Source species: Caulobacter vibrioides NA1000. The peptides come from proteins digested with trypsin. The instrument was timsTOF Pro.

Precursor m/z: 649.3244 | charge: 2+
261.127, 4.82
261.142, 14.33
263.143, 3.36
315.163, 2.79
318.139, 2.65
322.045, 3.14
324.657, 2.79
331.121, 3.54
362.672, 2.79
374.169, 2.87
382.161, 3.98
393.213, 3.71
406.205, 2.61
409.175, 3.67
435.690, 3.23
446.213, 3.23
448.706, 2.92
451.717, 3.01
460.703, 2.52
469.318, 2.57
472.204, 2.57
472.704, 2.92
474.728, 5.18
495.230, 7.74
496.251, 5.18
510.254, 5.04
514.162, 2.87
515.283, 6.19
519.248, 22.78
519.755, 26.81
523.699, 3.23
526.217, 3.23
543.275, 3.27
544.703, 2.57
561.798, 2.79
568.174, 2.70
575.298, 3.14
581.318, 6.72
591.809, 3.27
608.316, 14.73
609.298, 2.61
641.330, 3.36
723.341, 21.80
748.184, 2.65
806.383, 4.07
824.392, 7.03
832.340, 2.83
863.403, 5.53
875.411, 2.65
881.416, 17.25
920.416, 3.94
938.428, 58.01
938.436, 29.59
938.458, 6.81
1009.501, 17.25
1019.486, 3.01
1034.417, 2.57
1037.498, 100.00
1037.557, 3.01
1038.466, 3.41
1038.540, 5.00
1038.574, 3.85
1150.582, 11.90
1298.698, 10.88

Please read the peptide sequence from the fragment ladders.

The neutral mass calculated from the precursor m/z 649.3244 and charge 2+ is 1296.634 Da.

b ions read from the N-terminal end; the starting point is a proton (1.007):
b? 495.230: +494.223 = a gap, not read here
b? 608.316: +113.086 = L/I
b? 723.341: +115.025 = D
b? 824.392: +101.051 = T
b? 881.416: +57.024 = G
b? 938.436: +57.020 = G
b? 1037.498: +99.062 = V
b? 1150.582: +113.084 = L/I
From the last b ion up to MH+ less water: 129.05 = E

These steps get as far as <gap 494.223>LDTGGVLE, leaving the gaps open. I and L are not distinguished.

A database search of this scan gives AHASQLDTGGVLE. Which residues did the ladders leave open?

494.223: AHASQ, 494.224 by calculation
The peptide's calculated mass is 1296.631 Da.

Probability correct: 99%
Peak identities: [(261.14, "y2"), (315.16, "internal-TGGV"), (495.23, "b5"), (510.25, "b11-H2O^2"), (519.25, "b11^2"), (575.30, "y6"), (608.32, "b6"), (723.34, "b7"), (806.38, "b8-H2O"), (824.39, "b8"), (863.40, "b9-H2O"), (881.42, "b9"), (920.42, "b10-H2O"), (938.44, "b10"), (1009.50, "a11"), (1019.49, "b11-H2O"), (1037.50, "b11"), (1150.58, "b12")]